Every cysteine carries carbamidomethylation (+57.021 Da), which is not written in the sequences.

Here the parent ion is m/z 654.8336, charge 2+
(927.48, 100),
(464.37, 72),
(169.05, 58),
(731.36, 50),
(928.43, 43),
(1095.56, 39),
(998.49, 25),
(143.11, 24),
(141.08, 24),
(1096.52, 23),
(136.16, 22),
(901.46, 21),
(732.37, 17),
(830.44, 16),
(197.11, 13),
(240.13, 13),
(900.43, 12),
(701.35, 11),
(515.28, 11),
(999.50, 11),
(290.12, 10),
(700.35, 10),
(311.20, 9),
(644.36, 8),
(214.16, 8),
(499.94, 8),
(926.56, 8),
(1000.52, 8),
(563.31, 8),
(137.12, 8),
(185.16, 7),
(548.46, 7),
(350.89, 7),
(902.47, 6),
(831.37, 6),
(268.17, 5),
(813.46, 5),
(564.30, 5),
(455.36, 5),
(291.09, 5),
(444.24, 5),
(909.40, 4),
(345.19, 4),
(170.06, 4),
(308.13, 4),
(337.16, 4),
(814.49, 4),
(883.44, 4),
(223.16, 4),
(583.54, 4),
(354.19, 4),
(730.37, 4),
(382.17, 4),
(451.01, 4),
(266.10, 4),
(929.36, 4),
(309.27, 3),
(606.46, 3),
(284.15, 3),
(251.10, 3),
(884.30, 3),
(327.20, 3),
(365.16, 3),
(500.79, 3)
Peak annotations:
* 185.16 = y_1+ +R(+10)
* 345.19 = y_2+ +C
* 444.24 = y_3+ +V
* 515.28 = y_4+ +A
* 644.36 = y_5+ +E
* 731.36 = y_6+ +S
* 830.44 = y_7+ +V
* 927.48 = y_8+ +P
* 464.37 = y_8++
* 998.49 = y_9+ +A
* 499.94 = y_9++
* 1095.56 = y_10+ +P
* 548.46 = y_10++
* 143.11 = b_2+ +AA
* 214.16 = b_3+ +A
* 311.20 = b_4+ +P
* 382.17 = b_5+ +A
* 327.20 = y_2-H2O+
* 813.46 = y_7-NH3+
* 909.40 = y_8-H2O+
* 197.11 = b_3-NH3+
* 354.19 = a_5+
* 732.37 = y_6+ M+1
* 831.37 = y_7+ M+1
* 928.43 = y_8+ M+1
* 999.50 = y_9+ M+1
* 1096.52 = y_10+ M+1
Best match: AAAPAPVSEAVCR(+10)
Confidence: firm
Other candidates: nothing close
PTMs: a heavy SILAC label on R13
Formula: C48[13C]6H91N13[15N]4O18S
Explained intensity: 63%
Bonds covered: 11 of 12
Measured neutral mass: 1307.653 Da

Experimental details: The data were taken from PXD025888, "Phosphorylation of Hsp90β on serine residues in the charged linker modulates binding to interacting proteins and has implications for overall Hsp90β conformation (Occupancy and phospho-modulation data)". Sample species: Homo sapiens. Tandem mass spectra were obtained on Orbitrap Fusion. Low-resolution MS/MS; allow 0.5 m/z on fragment masses.